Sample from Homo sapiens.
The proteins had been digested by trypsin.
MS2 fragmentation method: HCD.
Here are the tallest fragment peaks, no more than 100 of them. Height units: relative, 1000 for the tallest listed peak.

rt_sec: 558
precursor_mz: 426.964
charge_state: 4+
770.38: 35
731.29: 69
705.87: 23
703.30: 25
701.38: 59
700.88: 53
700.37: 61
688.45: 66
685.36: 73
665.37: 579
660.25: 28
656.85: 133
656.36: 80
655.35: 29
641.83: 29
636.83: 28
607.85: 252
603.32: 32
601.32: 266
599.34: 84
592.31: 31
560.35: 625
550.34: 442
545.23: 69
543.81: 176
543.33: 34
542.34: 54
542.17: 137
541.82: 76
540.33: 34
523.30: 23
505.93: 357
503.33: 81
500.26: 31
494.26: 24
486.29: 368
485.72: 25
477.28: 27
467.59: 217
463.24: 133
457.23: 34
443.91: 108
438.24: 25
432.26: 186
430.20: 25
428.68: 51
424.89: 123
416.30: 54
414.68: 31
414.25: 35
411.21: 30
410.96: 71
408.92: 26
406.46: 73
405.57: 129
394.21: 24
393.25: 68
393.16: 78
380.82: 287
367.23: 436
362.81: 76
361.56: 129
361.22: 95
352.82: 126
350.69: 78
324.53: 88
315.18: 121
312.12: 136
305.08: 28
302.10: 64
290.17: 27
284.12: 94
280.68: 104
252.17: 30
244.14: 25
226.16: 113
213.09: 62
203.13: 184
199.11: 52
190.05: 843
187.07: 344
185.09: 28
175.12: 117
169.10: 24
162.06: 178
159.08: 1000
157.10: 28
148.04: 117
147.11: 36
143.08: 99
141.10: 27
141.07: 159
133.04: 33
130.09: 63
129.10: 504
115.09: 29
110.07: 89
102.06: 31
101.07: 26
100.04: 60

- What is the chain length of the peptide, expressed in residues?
  The peptide has 15 residues.

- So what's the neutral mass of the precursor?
  1703.827 Da, calculated as (m/z − 1.00728) × 4.

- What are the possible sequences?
  (+42.01)-M(+15.99)DADDSRAPKGSLRK
Probability correct: 0.99

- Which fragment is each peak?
  y1 +K	147.11
y3 +LR	416.30
y4 +S	503.33
y4^2+	252.17
y5 +G	560.35
y5^2+	280.68
y6 +K	688.45
y7^2+ +P	393.25
y10^2+ +SRA	550.34
y10^3+	367.23
y11^2+ +D	607.85
y11^3+	405.57
y12^2+ +D	665.37
y12^3+	443.91
y13^2+ +A	700.88
y13^3+	467.59
y14^3+ +D	505.93
b1 +(+42.01)-M(+15.99)	190.05
b2 +D	305.08
y1-H2O	129.10
y1-NH3	130.09
y5-H2O	542.34
y5-NH3	543.33
y10-NH3^2+	541.82
y11-NH3^2+	599.34
y12-H2O^2+	656.36
y12-NH3^2+	656.85
b3-CH4SO	312.12
b5-CH4SO	542.17
a1	162.06
parent-CH4SO^4+	410.96
int. AP-CO	141.10
int. DA-CO	159.08
int. AP	169.10
int. DA	187.07
int. PK	226.16
int. SR	244.14
int. DAD	302.10
int. SRA	315.18
int. GSLR	414.25
parent-CH4SO^4+ isotope	411.21
y13^2+ isotope	701.38

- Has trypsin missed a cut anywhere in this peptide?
  missed=3; after R7, K10 and R14.